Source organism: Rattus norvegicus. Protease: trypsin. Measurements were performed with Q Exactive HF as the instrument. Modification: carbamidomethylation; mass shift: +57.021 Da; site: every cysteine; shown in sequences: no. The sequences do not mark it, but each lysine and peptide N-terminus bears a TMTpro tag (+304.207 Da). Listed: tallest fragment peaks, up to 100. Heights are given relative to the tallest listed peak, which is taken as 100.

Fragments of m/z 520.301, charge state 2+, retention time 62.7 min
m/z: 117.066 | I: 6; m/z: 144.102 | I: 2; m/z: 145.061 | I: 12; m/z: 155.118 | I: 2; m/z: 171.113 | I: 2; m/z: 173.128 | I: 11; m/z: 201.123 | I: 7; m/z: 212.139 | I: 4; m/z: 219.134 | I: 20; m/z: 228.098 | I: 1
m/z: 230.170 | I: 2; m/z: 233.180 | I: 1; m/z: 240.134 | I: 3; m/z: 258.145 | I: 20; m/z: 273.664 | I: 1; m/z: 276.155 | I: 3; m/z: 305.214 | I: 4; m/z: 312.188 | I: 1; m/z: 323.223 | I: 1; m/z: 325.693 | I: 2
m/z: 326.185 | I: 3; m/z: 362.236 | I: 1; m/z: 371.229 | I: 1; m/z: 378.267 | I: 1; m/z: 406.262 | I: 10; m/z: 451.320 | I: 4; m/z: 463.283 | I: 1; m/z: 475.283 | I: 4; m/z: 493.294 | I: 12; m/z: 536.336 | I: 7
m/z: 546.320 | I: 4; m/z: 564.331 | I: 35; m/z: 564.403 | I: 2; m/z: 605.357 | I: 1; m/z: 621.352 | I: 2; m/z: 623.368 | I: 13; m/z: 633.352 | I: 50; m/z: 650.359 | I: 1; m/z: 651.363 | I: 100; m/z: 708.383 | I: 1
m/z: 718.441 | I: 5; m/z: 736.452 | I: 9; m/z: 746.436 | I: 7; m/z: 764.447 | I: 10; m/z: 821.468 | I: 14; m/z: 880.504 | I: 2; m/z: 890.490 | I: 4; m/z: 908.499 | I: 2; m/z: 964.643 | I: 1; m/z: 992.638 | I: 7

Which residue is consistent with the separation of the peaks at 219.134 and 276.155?
The distance between the peaks is 57.021, which fits the residue mass of glycine (G), 57.021.

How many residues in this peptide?
Residue count: 8.

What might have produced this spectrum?
TSASIGSL
Confidence: 99%

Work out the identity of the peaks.
- y2, 219.134
- y3, 276.155
- b1, 406.262
- b2, 493.294
- b3, 564.331
- b4, 651.363
- b5, 764.447
- b6, 821.468
- b7, 908.499
- y2-H2O, 201.123
- y3-H2O, 258.145
- y4-H2O, 371.229
- b2-H2O, 475.283
- b3-H2O, 546.320
- b4-H2O, 633.352
- b5-H2O, 746.436
- b7-H2O, 890.490
- a1, 378.267
- a3, 536.336
- a4, 623.368
- a5, 736.452
- a7, 880.504
- internal GS-CO, 117.066
- internal GS, 145.061
- internal IG, 171.113
- intact tag, 305.214